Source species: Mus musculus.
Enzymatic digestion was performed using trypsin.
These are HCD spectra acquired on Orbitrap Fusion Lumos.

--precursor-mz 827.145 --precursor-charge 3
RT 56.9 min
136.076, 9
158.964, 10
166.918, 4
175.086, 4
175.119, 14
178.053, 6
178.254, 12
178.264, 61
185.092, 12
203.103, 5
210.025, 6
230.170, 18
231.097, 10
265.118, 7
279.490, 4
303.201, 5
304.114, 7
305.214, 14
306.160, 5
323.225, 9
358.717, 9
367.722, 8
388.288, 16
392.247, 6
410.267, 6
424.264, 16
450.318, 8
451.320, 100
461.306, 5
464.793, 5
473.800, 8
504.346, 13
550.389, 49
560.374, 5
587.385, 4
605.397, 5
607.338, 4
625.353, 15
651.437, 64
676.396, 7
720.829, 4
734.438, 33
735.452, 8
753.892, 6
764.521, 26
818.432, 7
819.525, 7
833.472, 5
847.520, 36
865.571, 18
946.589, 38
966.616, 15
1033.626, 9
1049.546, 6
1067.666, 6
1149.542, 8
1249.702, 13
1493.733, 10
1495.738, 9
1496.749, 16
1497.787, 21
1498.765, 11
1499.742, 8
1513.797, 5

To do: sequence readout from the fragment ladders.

Precursor m/z = 827.145, charge = 3+, neutral mass = 2478.413 Da.

y fragments, read from the C-terminus, starting with one water and one proton (19.018):
y1 451.320: +432.302 = K(+304.21)
y2 550.389: +99.069 = V
y3 651.437: +101.048 = T
y4 764.521: +113.084 = L/I
y5 865.571: +101.050 = T
y6 966.616: +101.045 = T
y7 1067.666: +101.050 = T
What is left from the last y ion to MH+: 1411.75 = an unread stretch

b series, reading in from the N-terminus, initial value a proton (1.007):
b2 504.346: +503.339 = possibly A + K(+304.21)
b3 605.397: +101.051 = T
b4 734.438: +129.041 = E
b5 847.520: +113.082 = L/I
b6 946.589: +99.069 = V
b7 1033.626: +87.037 = S
b9 1249.702: +216.076 = possibly D + T, or E + S
b11 1513.797: +264.095 = possibly T + Y

The complement of y 1067.666 lies 163.06 from b 1249.702: Y

Partial sequence: <gap 503.339>TELVS<gap 216.076>YTTTLTVK(+304.21). Read L as L or I.

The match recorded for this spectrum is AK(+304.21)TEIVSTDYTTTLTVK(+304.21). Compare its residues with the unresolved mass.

Gap 503.339 -> AK(+304.21) (503.339)
Gap 216.076 -> TD (216.075)
Total: 2478.408 Da calculated, 2478.413 Da from the precursor.

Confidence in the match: 99%
Fragment annotation:
451.32,y1
550.39,y2
651.44,y3
764.52,y4
865.57,y5
966.62,y6
1067.67,y7
504.35,b2
605.40,b3
303.20,b3^2+
734.44,b4
367.72,b4^2+
847.52,b5
424.26,b5^2+
946.59,b6
473.80,b6^2+
1033.63,b7
1249.70,b9
625.35,b9^2+
1513.80,b11
587.39,b3-H2O
358.72,b4-H2O^2+
464.79,b6-H2O^2+
819.53,a5
185.09,internal TT-H2O
203.10,internal TT
231.10,internal TE
265.12,internal YT
304.11,internal STD
136.08,immonium Y
305.21,whole tag